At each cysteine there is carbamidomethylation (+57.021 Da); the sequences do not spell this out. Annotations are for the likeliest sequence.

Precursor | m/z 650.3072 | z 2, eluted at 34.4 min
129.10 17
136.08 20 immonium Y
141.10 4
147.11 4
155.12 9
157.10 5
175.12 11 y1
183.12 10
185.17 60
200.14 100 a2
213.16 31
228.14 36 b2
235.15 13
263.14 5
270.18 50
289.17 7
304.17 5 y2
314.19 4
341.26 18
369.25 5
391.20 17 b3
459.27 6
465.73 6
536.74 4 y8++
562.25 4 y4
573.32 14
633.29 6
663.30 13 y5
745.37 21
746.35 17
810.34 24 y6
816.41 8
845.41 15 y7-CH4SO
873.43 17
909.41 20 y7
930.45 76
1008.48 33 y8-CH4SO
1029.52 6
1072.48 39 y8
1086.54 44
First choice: NIYVM[Oxidation]TEEER (very high, 99%)
PTMs: oxidation on M5
Chemical formula: C54H86N14O21S
Explained intensity: 43%
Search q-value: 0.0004
Measured neutral mass: 1298.600 Da

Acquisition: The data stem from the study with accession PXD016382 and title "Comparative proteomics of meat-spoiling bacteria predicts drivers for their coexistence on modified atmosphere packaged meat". Experimental condition: material: bacterial cells; medium: meat simulation medium; time: exponential growth phase. Protease for the digest: trypsin. Spectra from Q Exactive HF-X, fragmentation method HCD.